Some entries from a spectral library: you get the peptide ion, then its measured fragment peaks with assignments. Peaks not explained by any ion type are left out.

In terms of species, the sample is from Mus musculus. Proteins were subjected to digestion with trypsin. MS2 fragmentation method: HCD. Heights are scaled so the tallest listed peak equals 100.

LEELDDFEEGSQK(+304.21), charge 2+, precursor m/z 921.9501
120.081	19	F immonium
215.139	45	a(2)
241.082	13	int(EE-H2O)
243.134	75	b(2)
259.092	17	int(EE)
277.118	9	int(FE)
305.214	9	tag ion
344.145	12	int(LDD)
354.165	10	b(3)-H2O
372.176	47	b(3)
451.320	65	y(1)
562.351	10	y(2)-NH3
579.378	19	y(2)
666.410	33	y(3)
723.431	100	y(4)
834.463	18	y(5)-H2O
852.474	78	y(5)
963.506	16	y(6)-H2O
981.516	62	y(6)
1128.584	33	y(7)
1243.615	24	y(8)
1358.641	38	y(9)
ID confidence: firm

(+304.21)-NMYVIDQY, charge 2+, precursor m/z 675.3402
136.076	37	Y immonium
182.081	6	y(1)
185.165	3	int(VI-CO)
201.123	3	int(ID-CO)
213.160	2	int(VI)
216.098	1	int(DQ-CO)
229.118	10	int(ID)
244.093	19	int(DQ)
292.129	17	y(2)-H2O
293.113	18	y(2)-NH3
310.140	4	y(2)
328.187	2	int(VID)
357.179	4	int(IDQ)
408.140	10	y(3)-NH3
419.257	15	b(1)
425.167	2	y(3)
522.303	5	a(2)
550.298	44	b(2)
685.366	12	a(3)
713.361	87	b(3)
784.435	13	a(4)
795.402	2	b(4)-NH3
812.429	100	b(4)
897.515	2	a(5)
925.513	22	b(5)
1040.540	20	b(6)
ID confidence: firm

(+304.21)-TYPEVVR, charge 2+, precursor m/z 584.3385
136.076	43	Y immonium
175.119	100	y(1)
257.161	16	y(2)-NH3
373.256	31	y(3)
569.325	42	b(2)
795.421	70	b(4)
894.488	41	b(5)
993.565	18	b(6)
ID confidence: good

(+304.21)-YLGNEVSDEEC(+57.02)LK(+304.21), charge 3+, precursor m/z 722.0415
136.076	28	Y immonium
203.066	13	int(SD)
245.077	8	int(DE)
305.214	14	tag ion
332.108	8	int(SDE)
451.320	100	y(1)
468.279	18	b(1)
564.404	38	y(2)
581.362	11	b(2)
638.383	12	b(3)
724.434	36	y(3)
752.426	20	b(4)
853.477	17	y(4)
881.469	56	b(5)
980.537	34	b(6)
1067.567	11	b(7)
1182.598	10	b(8)
1184.578	8	y(7)
1440.681	7	b(10)
ID confidence: firm

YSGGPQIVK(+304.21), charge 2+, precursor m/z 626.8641
136.076	13	Y immonium
198.124	2	int(PQ-CO)
223.108	2	a(2)
226.118	24	int(PQ)
283.140	5	int(GPQ)
339.203	6	int(PQI)
340.161	5	int(GGPQ)
365.145	2	b(4)
396.224	2	int(GPQI)
436.282	7	y(5)-NH3^2
444.796	16	y(5)^2
451.320	56	y(1)
550.388	100	y(2)
572.245	2	b(6)-H2O
573.230	3	b(6)-NH3
590.257	6	b(6)
663.472	39	y(3)
675.346	5	a(7)
685.329	3	b(7)-H2O
703.340	6	b(7)
774.504	6	y(4)-NH3
791.530	6	y(4)
888.583	8	y(5)
1002.626	2	y(7)
ID confidence: firm

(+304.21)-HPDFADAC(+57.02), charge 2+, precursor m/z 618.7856
120.081	4	F immonium
179.048	55	y(1)
213.087	15	int(PD)
250.085	20	y(2)
305.214	7	tag ion
334.140	5	int(DFA)
360.155	9	int(PDF)
365.112	3	y(3)
401.214	28	b(4)^2
414.278	24	a(1)
431.192	4	int(PDFA)
436.733	21	b(5)^2
442.273	89	b(1)
485.241	5	b(6)-H2O^2
494.246	100	b(6)^2
529.765	19	b(7)^2
546.219	20	int(PDFAD)
609.780	3	precursor-H2O^2
654.352	17	b(3)
773.425	3	a(4)
795.297	10	y(7)
801.420	10	b(4)
872.457	9	b(5)
987.484	18	b(6)
1058.523	8	b(7)
ID confidence: firm